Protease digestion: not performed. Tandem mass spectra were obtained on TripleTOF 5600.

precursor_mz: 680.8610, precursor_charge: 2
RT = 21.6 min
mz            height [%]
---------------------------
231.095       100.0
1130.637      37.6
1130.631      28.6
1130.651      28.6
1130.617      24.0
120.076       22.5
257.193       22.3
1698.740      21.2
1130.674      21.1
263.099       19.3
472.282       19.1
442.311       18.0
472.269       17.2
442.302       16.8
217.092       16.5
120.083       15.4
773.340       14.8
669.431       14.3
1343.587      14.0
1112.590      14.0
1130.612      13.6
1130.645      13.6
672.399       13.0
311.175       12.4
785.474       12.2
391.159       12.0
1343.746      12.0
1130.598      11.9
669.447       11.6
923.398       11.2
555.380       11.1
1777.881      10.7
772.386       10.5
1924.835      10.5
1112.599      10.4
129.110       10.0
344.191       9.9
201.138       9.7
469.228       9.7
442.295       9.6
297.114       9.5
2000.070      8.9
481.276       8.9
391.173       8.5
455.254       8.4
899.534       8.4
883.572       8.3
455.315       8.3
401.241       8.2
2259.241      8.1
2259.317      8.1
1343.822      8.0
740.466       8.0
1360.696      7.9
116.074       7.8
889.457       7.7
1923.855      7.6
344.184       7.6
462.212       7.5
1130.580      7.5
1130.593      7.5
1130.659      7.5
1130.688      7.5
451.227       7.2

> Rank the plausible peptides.
FDQANLTVKLPD
Confidence: 99%

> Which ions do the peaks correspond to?
120.08 = immonium F, 231.10 = y2, 263.10 = b2, 344.18 = y3, 391.16 = b3, 442.30 = int LTVK, 455.25 = y4-17, 462.21 = b4, 472.28 = y4, 672.40 = y6, 772.39 = b7-18, 773.34 = b7-17, 785.47 = y7, 889.46 = b8, 899.53 = y8, 1112.60 = b10-18, 1130.62 = b10

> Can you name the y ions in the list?
y2, y3, y4, y6, y7 and y8.

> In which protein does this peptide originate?
Galectin-1 (LGALS1, P09382), residues 92 to 103.

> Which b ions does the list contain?
b2, b3, b4, b8 and b10.